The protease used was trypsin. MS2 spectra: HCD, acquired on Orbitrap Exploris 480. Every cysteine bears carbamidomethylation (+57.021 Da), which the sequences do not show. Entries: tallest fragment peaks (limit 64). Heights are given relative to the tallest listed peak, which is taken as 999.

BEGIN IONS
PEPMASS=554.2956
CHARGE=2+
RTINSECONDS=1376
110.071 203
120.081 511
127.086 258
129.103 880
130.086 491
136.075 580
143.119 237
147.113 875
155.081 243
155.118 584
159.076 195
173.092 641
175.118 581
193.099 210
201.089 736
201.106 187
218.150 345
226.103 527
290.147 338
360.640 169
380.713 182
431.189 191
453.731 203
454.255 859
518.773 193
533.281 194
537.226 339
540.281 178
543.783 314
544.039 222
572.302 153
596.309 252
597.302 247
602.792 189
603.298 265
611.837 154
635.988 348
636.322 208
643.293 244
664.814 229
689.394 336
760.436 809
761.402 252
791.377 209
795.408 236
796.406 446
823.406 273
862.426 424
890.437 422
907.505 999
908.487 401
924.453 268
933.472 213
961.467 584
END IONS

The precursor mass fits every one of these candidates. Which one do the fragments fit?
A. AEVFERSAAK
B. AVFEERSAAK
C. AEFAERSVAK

Result: C, AEFAERSVAK.

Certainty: almost certain, 99%
Identified fragments:
120.081  imm. F
129.103  y1-H2O
130.086  y1-NH3
147.113  y1
173.092  a2
201.089  b2
218.150  y2
380.713  y7²⁺
454.255  y8²⁺
518.773  y9²⁺
689.394  y6
760.436  y7
791.377  b7
890.437  b8
907.505  y8
961.467  b9